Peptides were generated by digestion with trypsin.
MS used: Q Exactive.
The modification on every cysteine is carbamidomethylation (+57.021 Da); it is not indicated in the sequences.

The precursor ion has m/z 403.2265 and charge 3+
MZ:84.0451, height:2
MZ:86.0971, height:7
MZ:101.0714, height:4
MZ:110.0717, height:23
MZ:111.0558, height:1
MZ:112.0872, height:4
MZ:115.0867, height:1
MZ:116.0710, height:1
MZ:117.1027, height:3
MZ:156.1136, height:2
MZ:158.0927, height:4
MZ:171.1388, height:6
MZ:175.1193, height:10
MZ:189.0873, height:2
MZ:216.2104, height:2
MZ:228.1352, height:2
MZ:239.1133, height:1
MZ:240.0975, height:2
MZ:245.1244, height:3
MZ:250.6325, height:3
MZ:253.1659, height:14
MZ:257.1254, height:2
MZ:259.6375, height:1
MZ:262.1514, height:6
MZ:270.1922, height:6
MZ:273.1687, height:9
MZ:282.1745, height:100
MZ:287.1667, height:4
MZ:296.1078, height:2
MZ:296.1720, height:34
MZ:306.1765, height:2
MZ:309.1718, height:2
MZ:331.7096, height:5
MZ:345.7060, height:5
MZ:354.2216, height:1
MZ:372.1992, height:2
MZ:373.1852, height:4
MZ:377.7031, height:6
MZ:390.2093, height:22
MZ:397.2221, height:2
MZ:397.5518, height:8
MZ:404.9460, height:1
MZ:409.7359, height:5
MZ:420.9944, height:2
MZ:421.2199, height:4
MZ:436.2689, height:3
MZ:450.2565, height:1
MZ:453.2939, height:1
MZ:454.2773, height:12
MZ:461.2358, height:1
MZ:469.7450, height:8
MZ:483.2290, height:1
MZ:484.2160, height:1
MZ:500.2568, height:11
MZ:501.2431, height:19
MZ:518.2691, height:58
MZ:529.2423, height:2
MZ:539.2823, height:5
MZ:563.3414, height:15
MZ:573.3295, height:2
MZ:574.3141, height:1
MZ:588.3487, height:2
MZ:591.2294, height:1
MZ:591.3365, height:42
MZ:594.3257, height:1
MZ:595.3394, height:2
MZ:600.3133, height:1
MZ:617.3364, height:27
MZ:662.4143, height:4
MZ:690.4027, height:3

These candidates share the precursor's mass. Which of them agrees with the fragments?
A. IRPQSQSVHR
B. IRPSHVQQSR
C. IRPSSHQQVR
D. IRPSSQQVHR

(B)

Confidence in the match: 99%
Explained peaks:
175.1193 y1
262.1514 y2
390.2093 y3
518.2691 y4
259.6375 y4++
617.3364 y5
309.1718 y5++
377.7031 y6++
421.2199 y7++
469.7450 y8++
270.1922 b2
454.2773 b4
591.3365 b5
296.1720 b5++
690.4027 b6
345.7060 b6++
409.7359 b7++
158.0927 y1-NH3
245.1244 y2-NH3
372.1992 y3-H2O
373.1852 y3-NH3
500.2568 y4-H2O
501.2431 y4-NH3
250.6325 y4-H2O++
600.3133 y5-NH3
461.2358 y8-NH3++
539.2823 y9-NH3++
253.1659 b2-NH3
436.2689 b4-H2O
573.3295 b5-H2O
574.3141 b5-NH3
287.1667 b5-H2O++
563.3414 a5
662.4143 a6
397.2221 prec-H2O+++
397.5518 prec-NH3+++
228.1352 VQ internal
257.1254 QQ internal
84.0451 imm. Q-NH3
86.0971 imm. L/I
101.0714 imm. Q
110.0717 imm. H
112.0872 imm. R-NH3